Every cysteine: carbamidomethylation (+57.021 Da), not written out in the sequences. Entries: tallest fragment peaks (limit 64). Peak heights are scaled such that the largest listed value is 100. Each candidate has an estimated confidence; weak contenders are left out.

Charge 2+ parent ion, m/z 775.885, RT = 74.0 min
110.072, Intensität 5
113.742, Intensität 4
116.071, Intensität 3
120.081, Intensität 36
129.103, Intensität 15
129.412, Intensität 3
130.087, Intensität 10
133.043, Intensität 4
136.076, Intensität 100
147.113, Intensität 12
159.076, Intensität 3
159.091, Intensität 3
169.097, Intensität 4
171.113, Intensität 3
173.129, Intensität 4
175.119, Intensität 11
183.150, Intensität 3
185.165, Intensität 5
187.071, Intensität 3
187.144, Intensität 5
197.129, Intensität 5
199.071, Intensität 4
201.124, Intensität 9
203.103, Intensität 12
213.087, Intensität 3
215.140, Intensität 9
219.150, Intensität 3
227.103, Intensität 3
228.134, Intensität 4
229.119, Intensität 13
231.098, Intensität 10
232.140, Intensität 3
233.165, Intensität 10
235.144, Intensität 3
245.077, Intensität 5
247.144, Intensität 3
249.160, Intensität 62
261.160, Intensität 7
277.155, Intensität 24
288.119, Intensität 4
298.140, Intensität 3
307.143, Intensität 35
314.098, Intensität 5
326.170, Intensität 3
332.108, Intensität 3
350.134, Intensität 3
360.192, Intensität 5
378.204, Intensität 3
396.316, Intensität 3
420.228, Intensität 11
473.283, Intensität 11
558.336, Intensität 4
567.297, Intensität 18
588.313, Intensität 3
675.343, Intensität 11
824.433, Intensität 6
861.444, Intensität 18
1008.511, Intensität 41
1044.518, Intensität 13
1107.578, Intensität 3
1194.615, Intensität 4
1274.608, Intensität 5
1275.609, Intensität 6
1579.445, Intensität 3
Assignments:
  147.11 y1
  307.14 y2
  420.23 y3
  567.30 y4
  824.43 y7
  1044.52 y9
  1274.61 y11
  277.16 b2
  378.20 b3
  129.10 y1-H2O
  130.09 y1-NH3
  360.19 b3-H2O
  249.16 a2
  159.08 internal SA
  171.11 internal AV
  187.07 internal EG
  187.14 internal LT-CO
  197.13 internal LT-H2O
  203.10 internal TE-CO
  213.09 internal TE-H2O
  215.14 internal LT
  219.15 internal VF-CO
  231.10 internal TE
  233.17 internal FI-CO
  247.14 internal VF
  261.16 internal FI
  288.12 internal TEG
  350.13 internal EGY
  120.08 F immonium
  133.04 C(cam) immonium
  136.08 Y immonium
  1275.61 y11 13C
Sequence: YLTEGYSAVFICK - confident
Mods: only the fixed ones
Theoretical neutral mass: 1549.7487 Da
Share of listed intensity explained: 69%
Backbone bonds with an ion: 8 of 12
Measured neutral mass: 1549.755 Da
Residues whose order the peaks leave open: Y1-L2, G5-Y6, S7-V9

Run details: Peptides were produced with trypsin as the protease. Note that the instrument was Q Exactive.